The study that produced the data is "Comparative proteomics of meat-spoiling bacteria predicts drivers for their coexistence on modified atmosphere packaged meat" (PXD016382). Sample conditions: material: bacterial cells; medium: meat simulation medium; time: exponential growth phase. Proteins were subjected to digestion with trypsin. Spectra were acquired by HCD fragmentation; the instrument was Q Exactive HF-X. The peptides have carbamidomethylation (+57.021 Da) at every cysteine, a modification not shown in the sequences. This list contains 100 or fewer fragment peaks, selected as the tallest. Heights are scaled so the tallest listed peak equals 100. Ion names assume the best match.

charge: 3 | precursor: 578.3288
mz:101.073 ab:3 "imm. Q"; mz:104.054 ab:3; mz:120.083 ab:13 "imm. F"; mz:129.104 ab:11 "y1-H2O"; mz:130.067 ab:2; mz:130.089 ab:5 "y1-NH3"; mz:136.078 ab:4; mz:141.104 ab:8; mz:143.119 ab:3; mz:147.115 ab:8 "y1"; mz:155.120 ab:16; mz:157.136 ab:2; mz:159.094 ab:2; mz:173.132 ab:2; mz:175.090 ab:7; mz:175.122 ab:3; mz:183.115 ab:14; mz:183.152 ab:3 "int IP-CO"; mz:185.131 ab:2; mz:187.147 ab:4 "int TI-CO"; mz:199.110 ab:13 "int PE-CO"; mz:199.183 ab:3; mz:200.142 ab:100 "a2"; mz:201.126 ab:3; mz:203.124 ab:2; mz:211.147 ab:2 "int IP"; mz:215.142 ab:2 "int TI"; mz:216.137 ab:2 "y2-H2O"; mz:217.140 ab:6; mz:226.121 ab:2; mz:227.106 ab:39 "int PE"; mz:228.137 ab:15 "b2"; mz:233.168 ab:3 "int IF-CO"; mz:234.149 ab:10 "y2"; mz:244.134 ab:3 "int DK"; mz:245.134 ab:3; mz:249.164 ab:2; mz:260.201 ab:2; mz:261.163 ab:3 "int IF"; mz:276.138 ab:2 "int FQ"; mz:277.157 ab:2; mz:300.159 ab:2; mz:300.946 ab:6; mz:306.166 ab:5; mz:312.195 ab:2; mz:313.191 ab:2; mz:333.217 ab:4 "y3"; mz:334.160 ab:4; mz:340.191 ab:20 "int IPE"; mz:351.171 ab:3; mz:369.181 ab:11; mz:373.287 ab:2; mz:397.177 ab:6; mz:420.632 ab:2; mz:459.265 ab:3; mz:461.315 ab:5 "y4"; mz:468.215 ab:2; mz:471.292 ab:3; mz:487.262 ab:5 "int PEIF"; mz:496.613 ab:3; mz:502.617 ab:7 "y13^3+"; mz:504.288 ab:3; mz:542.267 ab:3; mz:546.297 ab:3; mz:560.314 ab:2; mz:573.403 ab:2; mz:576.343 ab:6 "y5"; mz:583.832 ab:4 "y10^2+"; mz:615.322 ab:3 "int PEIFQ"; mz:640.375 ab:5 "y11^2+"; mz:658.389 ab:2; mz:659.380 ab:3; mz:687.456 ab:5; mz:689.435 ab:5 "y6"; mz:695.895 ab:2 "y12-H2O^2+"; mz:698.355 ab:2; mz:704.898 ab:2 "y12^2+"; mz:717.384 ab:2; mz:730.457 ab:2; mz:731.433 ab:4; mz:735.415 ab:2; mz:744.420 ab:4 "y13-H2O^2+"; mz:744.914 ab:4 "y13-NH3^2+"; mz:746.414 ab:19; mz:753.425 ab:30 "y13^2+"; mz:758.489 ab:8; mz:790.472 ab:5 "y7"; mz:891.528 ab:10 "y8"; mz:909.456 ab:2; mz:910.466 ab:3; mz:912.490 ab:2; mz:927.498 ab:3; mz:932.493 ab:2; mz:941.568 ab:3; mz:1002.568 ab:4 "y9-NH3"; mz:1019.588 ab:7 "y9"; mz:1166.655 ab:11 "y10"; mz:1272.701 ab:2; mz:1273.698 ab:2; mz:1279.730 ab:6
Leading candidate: NIPEIFQTTIDKVSK
How sure: almost certain
Modified residues: none
Mass error: +13.8 ppm
Share of listed intensity explained: 62%
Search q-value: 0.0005
From protein: Stress response regulator gls24 homolog (CKN69_00100, A0A7Z8G6Y4)
Protein's organism: Carnobacterium divergens
Neutral mass: 1731.965 Da